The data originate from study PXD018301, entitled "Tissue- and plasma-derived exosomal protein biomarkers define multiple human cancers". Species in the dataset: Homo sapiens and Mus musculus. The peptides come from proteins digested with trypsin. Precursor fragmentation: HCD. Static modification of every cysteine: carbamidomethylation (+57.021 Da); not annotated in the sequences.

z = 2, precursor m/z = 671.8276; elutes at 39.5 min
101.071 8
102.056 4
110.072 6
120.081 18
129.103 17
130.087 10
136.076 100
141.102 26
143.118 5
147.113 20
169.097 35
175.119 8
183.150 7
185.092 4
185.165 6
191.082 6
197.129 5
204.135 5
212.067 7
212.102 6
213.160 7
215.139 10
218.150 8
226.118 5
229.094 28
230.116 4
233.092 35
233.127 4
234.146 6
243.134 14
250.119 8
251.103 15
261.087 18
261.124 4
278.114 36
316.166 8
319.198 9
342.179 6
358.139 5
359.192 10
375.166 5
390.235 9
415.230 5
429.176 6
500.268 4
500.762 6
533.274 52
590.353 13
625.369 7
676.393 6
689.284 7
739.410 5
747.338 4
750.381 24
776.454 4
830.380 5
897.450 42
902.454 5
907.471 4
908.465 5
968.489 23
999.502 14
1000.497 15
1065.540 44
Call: YNPAFCSLATAK, very high
Theoretical neutral mass: 1341.6387 Da
Precursor error: +1.4 ppm
Intensity explained: 63%
Backbone bonds with an ion: 9 of 11
Protein: Complement C3 (C3, Q2UVX4)
Taxon: Bos taurus
Peptide ends: one end was not made by the enzyme
Stretches of unproven order: Y1-N2, S7-L8
Ion assignments: y1 (147.113), y2 (218.150), y3 (319.198), y4 (390.235), y6 (590.353), y7 (750.381), y8 (897.450), y9 (968.489), y10 (1065.540), y10^2 (533.274), b2 (278.114), b3 (375.166), y1-H2O (129.103), y1-NH3 (130.087), b2-NH3 (261.087), b3-NH3 (358.139), b4-NH3 (429.176), a2 (250.119), int(PA-CO) (141.102), int(PA) (169.097), int(NP) (212.102), int(PAF) (316.166), imm F (120.081), imm Y (136.076)